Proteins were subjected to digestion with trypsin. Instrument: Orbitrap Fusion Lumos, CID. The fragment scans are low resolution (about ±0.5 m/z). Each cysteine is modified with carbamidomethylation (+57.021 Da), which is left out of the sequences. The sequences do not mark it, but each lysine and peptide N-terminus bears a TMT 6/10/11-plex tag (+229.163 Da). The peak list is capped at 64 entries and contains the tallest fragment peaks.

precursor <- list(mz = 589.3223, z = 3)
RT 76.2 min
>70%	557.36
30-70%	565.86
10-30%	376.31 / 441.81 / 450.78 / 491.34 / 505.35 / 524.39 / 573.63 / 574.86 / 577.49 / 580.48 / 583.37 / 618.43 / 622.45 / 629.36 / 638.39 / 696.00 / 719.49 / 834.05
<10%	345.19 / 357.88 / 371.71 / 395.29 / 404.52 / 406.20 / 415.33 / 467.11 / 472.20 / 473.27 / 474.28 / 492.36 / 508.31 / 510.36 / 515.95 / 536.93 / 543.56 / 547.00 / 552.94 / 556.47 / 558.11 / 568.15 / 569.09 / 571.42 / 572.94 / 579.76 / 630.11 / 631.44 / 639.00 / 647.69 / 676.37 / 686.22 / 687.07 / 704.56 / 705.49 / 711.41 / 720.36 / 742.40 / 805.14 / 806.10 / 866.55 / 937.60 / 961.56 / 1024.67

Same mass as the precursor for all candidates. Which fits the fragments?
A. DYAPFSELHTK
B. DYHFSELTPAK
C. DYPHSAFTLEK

C.

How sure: almost certain
Peaks accounted for:
mz,ion
565.86,b8-H2O++
505.35,y2
583.37,precursor-H2O+++
524.39,b7++
618.43,y3
622.45,b9-H2O++
719.49,y4
376.31,y1
696.00,b10++
441.81,b6-H2O++
450.78,b6++
415.33,b5++
866.55,y5
631.44,b9++
742.40,b4
711.41,y10++
720.36,y4 M+1
937.60,y6
508.31,b2
1024.67,y7
345.19,b1